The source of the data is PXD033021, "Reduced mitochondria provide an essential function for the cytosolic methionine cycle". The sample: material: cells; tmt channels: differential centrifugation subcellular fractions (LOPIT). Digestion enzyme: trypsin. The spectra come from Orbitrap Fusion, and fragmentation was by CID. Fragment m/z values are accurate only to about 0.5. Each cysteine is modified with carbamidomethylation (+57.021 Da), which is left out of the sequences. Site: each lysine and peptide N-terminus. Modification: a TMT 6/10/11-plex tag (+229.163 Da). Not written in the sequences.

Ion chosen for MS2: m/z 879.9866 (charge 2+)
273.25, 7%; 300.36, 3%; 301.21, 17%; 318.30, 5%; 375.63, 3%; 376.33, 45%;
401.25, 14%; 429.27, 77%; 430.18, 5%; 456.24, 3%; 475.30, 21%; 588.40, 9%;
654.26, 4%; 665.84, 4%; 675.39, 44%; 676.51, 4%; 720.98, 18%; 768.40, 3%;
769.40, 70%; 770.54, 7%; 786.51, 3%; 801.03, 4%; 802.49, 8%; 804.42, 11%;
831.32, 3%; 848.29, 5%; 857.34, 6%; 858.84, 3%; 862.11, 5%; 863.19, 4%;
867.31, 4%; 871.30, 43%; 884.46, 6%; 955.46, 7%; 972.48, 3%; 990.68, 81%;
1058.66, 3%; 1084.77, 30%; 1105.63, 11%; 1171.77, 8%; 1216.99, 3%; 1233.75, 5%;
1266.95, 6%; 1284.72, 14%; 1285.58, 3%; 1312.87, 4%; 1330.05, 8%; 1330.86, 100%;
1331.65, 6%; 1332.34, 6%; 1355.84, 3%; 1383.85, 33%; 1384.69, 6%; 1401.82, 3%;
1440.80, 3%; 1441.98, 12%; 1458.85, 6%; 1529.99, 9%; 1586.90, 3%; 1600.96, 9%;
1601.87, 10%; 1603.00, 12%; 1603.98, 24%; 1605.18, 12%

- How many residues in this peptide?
  Residues: 12.

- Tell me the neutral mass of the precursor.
  Applying (m/z − 1.00728) × 2 yields 1757.959 Da.

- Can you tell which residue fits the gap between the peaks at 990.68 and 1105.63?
  It works out to 114.95, which fits aspartate (D) (residue mass 115.03).

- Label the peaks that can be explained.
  {"y1": 376.33, "y2": 475.30, "y3": 588.40, "y4": 675.39, "y5": 804.42, "y7": 990.68, "y8": 1105.63, "y9": 1233.75, "y10": 1330.86, "y10²⁺": 665.84, "y11": 1458.85, "b1": 301.21, "b2": 429.27, "b4": 654.26, "b5": 769.40, "b6": 884.46, "b7": 955.46, "b8": 1084.77, "b9": 1171.77, "b10": 1284.72, "b11": 1383.85, "y5-H2O": 786.51, "y7-H2O": 972.48, "y10-H2O": 1312.87, "y11-H2O": 1440.80, "y11-H2O²⁺": 720.98, "b6-NH3": 867.31, "a1": 273.25, "a2": 401.25, "prec-H2O²⁺": 871.30, "b2 iso1": 430.18, "y4 iso1": 676.51, "b5 iso1": 770.54, "b10 iso1": 1285.58, "b11 iso1": 1384.69}

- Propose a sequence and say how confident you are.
  AQPQDDAESLVK
Probability correct: 0.99

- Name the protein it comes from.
  Protein kinase domain-containing protein (PAPYR_478, A0ABQ8UTN7), residues 432 to 443.